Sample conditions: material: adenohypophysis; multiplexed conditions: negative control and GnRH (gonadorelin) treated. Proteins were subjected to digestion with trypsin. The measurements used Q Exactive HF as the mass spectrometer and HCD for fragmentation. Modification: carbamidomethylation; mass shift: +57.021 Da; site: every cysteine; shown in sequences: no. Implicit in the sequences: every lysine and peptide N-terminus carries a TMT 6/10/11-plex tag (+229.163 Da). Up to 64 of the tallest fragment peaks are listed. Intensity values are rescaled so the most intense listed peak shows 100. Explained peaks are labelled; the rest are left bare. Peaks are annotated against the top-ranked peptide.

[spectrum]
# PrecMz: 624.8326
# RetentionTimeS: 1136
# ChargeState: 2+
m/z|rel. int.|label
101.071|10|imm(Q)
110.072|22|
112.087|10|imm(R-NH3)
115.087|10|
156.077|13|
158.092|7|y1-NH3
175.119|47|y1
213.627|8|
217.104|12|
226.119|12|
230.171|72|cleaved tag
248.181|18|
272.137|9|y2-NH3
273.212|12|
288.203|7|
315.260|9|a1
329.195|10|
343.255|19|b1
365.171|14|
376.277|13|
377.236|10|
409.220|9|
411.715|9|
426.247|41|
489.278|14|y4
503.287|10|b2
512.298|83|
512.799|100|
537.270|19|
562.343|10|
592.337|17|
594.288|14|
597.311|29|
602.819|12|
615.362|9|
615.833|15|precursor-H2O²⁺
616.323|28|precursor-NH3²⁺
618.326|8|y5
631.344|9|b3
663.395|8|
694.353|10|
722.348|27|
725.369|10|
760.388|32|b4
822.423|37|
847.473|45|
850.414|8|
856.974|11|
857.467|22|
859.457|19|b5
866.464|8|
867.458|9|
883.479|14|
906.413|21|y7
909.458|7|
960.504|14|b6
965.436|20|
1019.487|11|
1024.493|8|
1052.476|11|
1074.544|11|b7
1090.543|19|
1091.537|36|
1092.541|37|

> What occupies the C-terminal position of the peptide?
Arginine [R].

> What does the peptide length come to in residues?
Peptide length = 8 residues.

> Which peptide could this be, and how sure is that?
LCQEVTNR - 99%
Likely interfering peptide: FCGQQDSPQGNPPGR/3 at m/z 625.30, with 329.195: y3; 426.247: y4; 537.270: b2; 594.288: b3; 597.311: y6; 722.348: b4; 725.369: y7; 822.423: y8; 850.414: b5; 909.458: y9; 965.436: b6